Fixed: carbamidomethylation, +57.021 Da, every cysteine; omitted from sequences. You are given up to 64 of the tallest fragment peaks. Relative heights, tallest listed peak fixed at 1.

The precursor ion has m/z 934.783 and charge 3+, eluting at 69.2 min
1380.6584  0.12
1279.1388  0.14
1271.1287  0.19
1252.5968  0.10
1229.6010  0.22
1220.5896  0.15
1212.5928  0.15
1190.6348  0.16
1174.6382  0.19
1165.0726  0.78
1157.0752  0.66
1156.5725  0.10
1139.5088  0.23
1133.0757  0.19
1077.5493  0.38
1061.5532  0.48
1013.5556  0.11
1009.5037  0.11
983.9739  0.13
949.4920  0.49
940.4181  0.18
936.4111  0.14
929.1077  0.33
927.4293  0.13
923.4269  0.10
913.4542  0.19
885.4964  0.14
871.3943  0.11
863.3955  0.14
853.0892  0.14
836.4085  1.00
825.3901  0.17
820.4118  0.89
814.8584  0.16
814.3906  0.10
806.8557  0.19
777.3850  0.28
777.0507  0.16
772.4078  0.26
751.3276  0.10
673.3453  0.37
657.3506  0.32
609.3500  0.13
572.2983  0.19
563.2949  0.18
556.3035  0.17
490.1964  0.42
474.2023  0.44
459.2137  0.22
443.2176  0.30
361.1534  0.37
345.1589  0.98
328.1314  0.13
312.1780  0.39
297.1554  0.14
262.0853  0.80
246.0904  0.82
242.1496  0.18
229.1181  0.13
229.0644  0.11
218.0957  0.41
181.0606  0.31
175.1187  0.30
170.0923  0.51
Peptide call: NMVEPSQHIFDDAQLQIYTLM[+15.9949]HR - 99%
PTMs: oxidation on M21; Formula: C122H188N34O38S2; Theoretical neutral mass: 2801.3265 Da; Cleavages seen: 12 of 22; Source protein: Regulator of G-protein signaling 20 (RGS20, O76081); Residues: 340-362; Taxon: Homo sapiens; Residues whose order the peaks leave open: N1-M2, P5-Q14
Explained peaks: y1 175.1187, a2 218.0957, b2-17 229.0644, int(VE) 229.1181, int(QL) 242.1496, b2 246.0904, y2 312.1780, b3-17 328.1314, b3 345.1589, y3 459.2137, b4 474.2023, int(PSQHI) 563.2949, y4 572.2983, y5-64 609.3500, y5 673.3453, y6-64 772.4078, b14^2 806.8557, y6 836.4085, y21^3 853.0892, b15^2 863.3955, y7-64 885.4964, precursor-64^3 913.4542, b16^2 927.4293, precursor-17^3 929.1077, y7 949.4920, b17^2 983.9739, y8-64 1013.5556, y8 1077.5493, y19-64^2 1133.0757, y19^2 1165.0726, y9 1190.6348, y20-18^2 1220.5896, y20^2 1229.6010, y21^2 1279.1388

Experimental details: Source organism: Homo sapiens. The peptides result from digestion with trypsin. Fragmentation used: HCD.